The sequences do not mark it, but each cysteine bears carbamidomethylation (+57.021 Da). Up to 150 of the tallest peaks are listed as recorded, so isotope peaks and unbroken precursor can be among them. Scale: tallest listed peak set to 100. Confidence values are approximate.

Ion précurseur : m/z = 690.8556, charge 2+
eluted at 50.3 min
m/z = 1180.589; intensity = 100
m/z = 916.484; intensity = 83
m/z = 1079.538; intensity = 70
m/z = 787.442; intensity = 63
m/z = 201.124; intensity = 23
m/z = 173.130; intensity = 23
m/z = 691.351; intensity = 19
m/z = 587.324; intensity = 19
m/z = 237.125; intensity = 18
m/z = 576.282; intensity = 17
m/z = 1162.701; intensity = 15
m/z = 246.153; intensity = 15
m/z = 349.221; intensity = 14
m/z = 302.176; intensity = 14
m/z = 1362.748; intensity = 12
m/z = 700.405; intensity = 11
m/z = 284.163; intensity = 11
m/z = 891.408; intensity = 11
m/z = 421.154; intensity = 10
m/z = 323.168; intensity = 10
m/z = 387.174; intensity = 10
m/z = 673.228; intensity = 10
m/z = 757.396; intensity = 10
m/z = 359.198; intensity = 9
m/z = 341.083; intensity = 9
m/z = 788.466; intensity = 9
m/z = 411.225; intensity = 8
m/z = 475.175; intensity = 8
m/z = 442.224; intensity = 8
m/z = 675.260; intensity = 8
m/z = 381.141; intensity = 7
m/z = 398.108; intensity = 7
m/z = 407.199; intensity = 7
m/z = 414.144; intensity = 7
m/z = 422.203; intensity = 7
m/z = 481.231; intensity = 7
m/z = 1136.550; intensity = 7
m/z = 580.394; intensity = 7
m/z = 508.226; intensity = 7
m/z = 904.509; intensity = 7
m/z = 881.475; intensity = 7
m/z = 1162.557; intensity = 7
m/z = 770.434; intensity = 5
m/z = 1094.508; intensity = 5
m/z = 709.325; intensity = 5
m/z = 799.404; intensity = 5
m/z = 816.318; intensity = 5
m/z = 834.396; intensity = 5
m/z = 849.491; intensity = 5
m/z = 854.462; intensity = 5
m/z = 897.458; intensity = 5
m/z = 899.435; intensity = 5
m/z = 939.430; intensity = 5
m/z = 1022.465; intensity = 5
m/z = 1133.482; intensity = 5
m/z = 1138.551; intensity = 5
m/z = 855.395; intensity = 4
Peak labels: {"173.130": "a2+", "201.124": "b2+", "246.153": "y2+", "284.163": "b3-H2O+", "302.176": "b3+", "587.324": "y5+", "700.405": "y6+", "787.442": "y7+", "891.408": "b8-NH3+", "916.484": "y8+", "1022.465": "b9+", "1079.538": "y9+", "1180.589": "y10+"}
Best match: TVTYESLNNIAR (0.99)
Elemental formula: C59H97N17O21 | Precursor error: -5.7 ppm | Share of listed intensity explained: 56% | Cleavages seen: 8 of 11 | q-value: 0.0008 | Protein match: Partial AB-hydrolase lipase domain-containing protein (At1g73920, A0A654ENQ6) | Residues: 18-29 | Protein's organism: Arabidopsis thaliana | Observed mass: 1379.697 Da | Order not fixed by the main ion series: T1-V2, A11-R12

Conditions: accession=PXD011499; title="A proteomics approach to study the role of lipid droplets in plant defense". Sampled organism(s): Arabidopsis thaliana. Recorded for this sample: material: leaf lipid droplets. Cleavage enzyme: trypsin. Note that the instrument was TripleTOF 5600.